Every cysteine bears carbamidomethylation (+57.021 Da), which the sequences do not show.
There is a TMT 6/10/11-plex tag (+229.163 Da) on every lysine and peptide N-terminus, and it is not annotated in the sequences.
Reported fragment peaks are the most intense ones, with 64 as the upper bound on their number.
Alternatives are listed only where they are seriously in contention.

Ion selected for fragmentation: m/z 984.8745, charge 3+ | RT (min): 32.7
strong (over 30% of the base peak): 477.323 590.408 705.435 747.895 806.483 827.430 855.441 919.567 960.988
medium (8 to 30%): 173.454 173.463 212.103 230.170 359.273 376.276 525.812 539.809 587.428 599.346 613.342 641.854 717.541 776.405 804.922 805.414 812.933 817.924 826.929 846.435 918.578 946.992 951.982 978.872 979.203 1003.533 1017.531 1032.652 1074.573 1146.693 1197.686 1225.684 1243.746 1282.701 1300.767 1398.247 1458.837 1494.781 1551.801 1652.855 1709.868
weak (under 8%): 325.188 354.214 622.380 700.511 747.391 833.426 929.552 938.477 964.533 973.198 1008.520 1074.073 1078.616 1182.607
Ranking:
1. KIW(diox)CFGPDGTGPNILTDITK | probable
Monoisotopic mass: 2951.6035 Da | Precursor error: -0.6 ppm | Bond coverage: 18 of 19 | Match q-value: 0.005 | From protein: Elongation factor 2 (EEF2, P13639) | Taxon: Homo sapiens | Observed mass: 2951.602 Da
Matched peaks:
y1+ +K	376.276
y2+ +T	477.323
y3+ +I	590.408
y4+ +D	705.435
y5+ +T	806.483
y6+ +L	919.567
y7+ +I	1032.652
y8+ +N	1146.693
y9+ +P	1243.746
y9++	622.380
y10+ +G	1300.767
y12+ +GT	1458.837
b1+ +K	587.428
b2+ +I	700.511
b3+ +W(diox)	918.578
b4+ +C	1078.616
b4++	539.809
b5+ +F	1225.684
b5++	613.342
b6+ +G	1282.701
b6++	641.854
b8+ +PD	1494.781
b8++	747.895
b9+ +G	1551.801
b9++	776.405
b10+ +T	1652.855
b10++	826.929
b11+ +G	1709.868
b11++	855.441
b13++ +PN	960.988
b14++ +I	1017.531
b15++ +L	1074.073
b10-H2O++	817.924
b11-H2O++	846.435
b13-H2O++	951.982
b14-H2O++	1008.520
a5+	1197.686
p-H2O+++	978.872
p-NH3+++	979.203
int. PN	212.103
int. PNI	325.188
whole tag	230.170
b10++ isotope	827.430
b15++ isotope	1074.573

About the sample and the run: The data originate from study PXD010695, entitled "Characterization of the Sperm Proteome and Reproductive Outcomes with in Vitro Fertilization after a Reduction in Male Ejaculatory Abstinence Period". In terms of species, the sample is from Homo sapiens. The sample: material: sperm from semen; clinical group: normal. Digestion was done with trypsin. Run on Orbitrap Fusion, fragmented with HCD.